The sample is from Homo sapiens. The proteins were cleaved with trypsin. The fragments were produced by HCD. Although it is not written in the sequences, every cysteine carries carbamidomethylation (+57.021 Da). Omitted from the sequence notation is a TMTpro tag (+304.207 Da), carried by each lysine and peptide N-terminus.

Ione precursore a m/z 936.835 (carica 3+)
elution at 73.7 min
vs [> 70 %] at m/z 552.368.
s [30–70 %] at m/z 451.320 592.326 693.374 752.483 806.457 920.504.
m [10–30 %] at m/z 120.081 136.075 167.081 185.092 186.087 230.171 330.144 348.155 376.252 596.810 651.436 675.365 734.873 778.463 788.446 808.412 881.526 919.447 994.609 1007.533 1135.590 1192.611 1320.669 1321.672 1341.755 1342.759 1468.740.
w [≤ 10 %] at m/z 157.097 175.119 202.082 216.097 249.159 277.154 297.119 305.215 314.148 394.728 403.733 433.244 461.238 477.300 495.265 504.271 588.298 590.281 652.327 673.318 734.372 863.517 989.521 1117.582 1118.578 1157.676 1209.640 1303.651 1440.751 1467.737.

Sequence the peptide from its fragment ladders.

From precursor m/z 936.835 and charge 3+, the neutral mass comes to 2807.483 Da.

y series, reading in from the C-terminus, initial value water plus a proton (19.018):
y1 451.320: +432.302 = K(+304.21)
y2 552.368: +101.048 = T
y3 651.436: +99.068 = V
y4 752.483: +101.047 = T
y5 881.526: +129.043 = E
y6 994.609: +113.083 = L/I
y7 1157.676: +163.067 = Y
y9 1341.755: +184.079 = possibly P + S (order not shown)
From the final y ion to the full peptide (MH+): 1466.74 = a stretch that the mass alone does not identify

Start at 1.007 (a proton) and follow the b series from the N-terminus:
b1 376.252: +375.245 = A with the terminal +304.21
b2 477.300: +101.048 = T
b3 592.326: +115.026 = D
b4 693.374: +101.048 = T
b5 806.457: +113.083 = L/I
b6 920.504: +114.047 = N
b7 1007.533: +87.029 = S
b8 1135.590: +128.057 = Q
b9 1192.611: +57.021 = G
b10 1320.669: +128.058 = Q
b11 1467.737: +147.068 = F

What the steps support is ATDTLNSQGQF(184.079 Da)YLETVTK; they leave the rest open. L = Leu or Ile.

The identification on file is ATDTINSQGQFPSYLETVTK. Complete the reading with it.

The gap of 184.079 is PS, calculated 184.085.
Whole peptide: calculated 2807.484 Da, measured 2807.483.

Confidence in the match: 0.99
Interpreted peaks: 120.08 imm. F; 136.08 imm. Y; 157.10 PS-CO internal; 167.08 PS-H2O internal; 185.09 PS internal; 186.09 QG internal; 202.08 NS internal; 216.10 SQ internal; 249.16 YL-CO internal; 277.15 YL internal; 305.22 intact tag; 314.15 QGQ internal; 330.14 NSQ internal; 348.16 PSY internal; 376.25 b1; 451.32 y1; 461.24 PSYL internal; 477.30 b2; 552.37 y2; 590.28 PSYLE internal; 592.33 b3; 651.44 y3; 675.37 b4-H2O; 693.37 b4; 752.48 y4; 778.46 a5; 788.45 b5-H2O; 806.46 b5; 863.52 y5-H2O; 881.53 y5; 920.50 b6; 989.52 b7-H2O; 994.61 y6; 1007.53 b7; 1117.58 b8-H2O; 1118.58 b8-H2O iso1; 1135.59 b8; 1157.68 y7; 1192.61 b9; 1303.65 b10-NH3; 1320.67 b10; 1321.67 b10 iso1; 1341.76 y9; 1342.76 y9 iso1; 1467.74 b11; 1468.74 b11 iso1